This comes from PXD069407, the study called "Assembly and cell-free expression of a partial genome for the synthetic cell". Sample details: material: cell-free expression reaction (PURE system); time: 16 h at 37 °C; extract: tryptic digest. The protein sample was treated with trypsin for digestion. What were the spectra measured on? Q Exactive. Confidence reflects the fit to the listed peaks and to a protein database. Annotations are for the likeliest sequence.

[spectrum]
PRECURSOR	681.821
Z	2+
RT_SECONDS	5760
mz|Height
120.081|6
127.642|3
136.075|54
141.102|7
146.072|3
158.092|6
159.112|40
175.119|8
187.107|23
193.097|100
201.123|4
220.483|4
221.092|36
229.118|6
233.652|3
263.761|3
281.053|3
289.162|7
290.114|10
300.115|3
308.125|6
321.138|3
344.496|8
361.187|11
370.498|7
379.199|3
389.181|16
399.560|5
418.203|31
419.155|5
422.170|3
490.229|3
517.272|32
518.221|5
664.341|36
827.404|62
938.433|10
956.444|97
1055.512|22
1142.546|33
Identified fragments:
  175.119 y(1) +R
  289.162 y(3) +GG
  418.203 y(4) +E
  517.272 y(5) +V
  664.341 y(6) +F
  827.404 y(7) +Y
  956.444 y(8) +E
  1055.512 y(9) +V
  1142.546 y(10) +S
  221.092 b(2) +GY
  308.125 b(3) +S
  158.092 y(1)-NH3
  938.433 y(8)-H2O
  290.114 b(3)-H2O
  389.181 b(4)-H2O
  518.221 b(5)-H2O
  193.097 a(2)
  159.112 internal SV-CO
  187.107 internal SV
  201.123 internal VE-CO
  229.118 internal VE
  120.081 immonium F
  136.075 immonium Y
Sequence: GYSVEYFVEGGR - 99%
Molecular formula: C62H87N15O20
Monoisotopic mass: 1361.6252 Da
Matched intensity: 89%
Bond coverage: 9 of 11
Precursor neutral mass: 1361.627 Da